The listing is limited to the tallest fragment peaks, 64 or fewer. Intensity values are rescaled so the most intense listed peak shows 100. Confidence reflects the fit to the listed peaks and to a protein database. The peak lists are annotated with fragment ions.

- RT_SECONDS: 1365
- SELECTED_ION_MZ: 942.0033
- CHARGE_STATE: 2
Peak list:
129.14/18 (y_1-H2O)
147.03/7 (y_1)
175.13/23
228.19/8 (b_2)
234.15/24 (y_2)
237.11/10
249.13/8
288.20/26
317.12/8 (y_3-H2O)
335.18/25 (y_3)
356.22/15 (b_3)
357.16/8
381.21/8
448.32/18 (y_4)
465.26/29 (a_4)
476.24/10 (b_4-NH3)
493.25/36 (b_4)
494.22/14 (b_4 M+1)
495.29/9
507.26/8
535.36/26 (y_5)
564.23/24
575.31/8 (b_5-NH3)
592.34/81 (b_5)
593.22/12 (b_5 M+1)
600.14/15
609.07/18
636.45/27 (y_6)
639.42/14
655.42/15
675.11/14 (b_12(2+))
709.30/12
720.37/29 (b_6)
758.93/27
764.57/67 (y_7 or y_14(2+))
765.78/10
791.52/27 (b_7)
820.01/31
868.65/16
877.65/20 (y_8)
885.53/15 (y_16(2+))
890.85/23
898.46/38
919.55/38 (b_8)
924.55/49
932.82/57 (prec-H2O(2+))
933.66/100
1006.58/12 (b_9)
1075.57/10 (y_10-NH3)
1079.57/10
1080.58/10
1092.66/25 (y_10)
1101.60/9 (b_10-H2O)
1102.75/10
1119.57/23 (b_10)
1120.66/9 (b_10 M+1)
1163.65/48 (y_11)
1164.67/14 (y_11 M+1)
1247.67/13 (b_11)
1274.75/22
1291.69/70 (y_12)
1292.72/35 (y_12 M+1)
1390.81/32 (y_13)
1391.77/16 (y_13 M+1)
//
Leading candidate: LNQHVQAQSLQTSLTSK
Confidence in the match: confident
Also possible: n/a
Precursor mass error: +0.6 ppm; From protein: Ubiquitin carboxyl-terminal hydrolase 54 (Usp54, Q8BL06); Organism: Mus musculus; Neutral mass: 1881.992 Da; Order not shown by the fragments: none

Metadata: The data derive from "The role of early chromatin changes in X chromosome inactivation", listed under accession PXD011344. Sample organism: Mus musculus. Sample conditions: strain: TX1072 female embryonic stem cell line or derived clone; material: embryonic stem cell nuclear extract; extract: anti-FLAG immunoprecipitation, on-bead digest. Digestion of the proteins employed trypsin. These are HCD spectra acquired on Orbitrap Fusion. Low-resolution MS/MS; allow 0.5 m/z on fragment masses.